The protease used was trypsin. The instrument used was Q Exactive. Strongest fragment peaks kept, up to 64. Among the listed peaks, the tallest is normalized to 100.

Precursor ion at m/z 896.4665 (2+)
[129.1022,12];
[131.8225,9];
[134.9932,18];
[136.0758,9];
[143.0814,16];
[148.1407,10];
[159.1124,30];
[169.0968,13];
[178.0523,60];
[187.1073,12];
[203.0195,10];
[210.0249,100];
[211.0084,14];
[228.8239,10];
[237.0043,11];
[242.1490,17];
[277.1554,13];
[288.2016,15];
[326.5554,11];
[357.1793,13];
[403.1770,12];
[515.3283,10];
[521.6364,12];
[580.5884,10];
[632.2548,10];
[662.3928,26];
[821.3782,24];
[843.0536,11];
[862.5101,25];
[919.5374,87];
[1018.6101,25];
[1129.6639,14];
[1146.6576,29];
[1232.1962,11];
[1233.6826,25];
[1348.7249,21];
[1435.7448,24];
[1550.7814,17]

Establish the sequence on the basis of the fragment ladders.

The precursor at m/z 896.4665, charge 2+, has a neutral mass of 1790.918 Da.

y ladder (C-terminus first), start = water + proton (19.018):
y2 288.2016: +269.1838 = possibly L/I + R
y4 515.3283: +227.1267 = possibly A + R, or L/I + N, or Q + V
y5 662.3928: +147.0645 = F
y7 862.5101: +200.1173 = possibly L/I + S, or T + V
y8 919.5374: +57.0273 = G
y9 1018.6101: +99.0727 = V
y10 1146.6576: +128.0475 = Q
y11 1233.6826: +87.0250 = S
y12 1348.7249: +115.0423 = perhaps D
y13 1435.7448: +87.0199 = S
y14 1550.7814: +115.0366 = D
Whole peptide (MH+) minus the last y ion: 241.14 = possibly L/I + Q

b series (read from the N-terminus; start 1.007, a proton):
b2 143.0814: +142.0741 = perhaps A + A
b3 242.1490: +99.0676 = V
b4 357.1793: +115.0303 = D

Together the steps give [142.0741 Da]VDS[115.0423 Da]SQVG[200.1173 Da]F[227.1267 Da][269.1838 Da], with each open stretch written as its mass.

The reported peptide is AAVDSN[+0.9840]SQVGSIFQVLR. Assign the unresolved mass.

Gap 142.0741 -> AA (142.074)
Gap 115.0423 -> N[+0.9840] (115.027)
Gap 200.1173 -> SI (200.116)
Gap 227.1267 -> QV (227.127)
Gap 269.1838 -> LR (269.185)
Calculated mass 1790.916 Da; observed 1790.918 Da.

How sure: 0.99
Fragment assignments: 143.0814 (b2), 242.1490 (b3), 288.2016 (y2), 357.1793 (b4), 515.3283 (y4), 662.3928 (y5), 862.5101 (y7), 919.5374 (y8), 1018.6101 (y9), 1146.6576 (y10), 1233.6826 (y11), 1348.7249 (y12), 1435.7448 (y13), 1550.7814 (y14)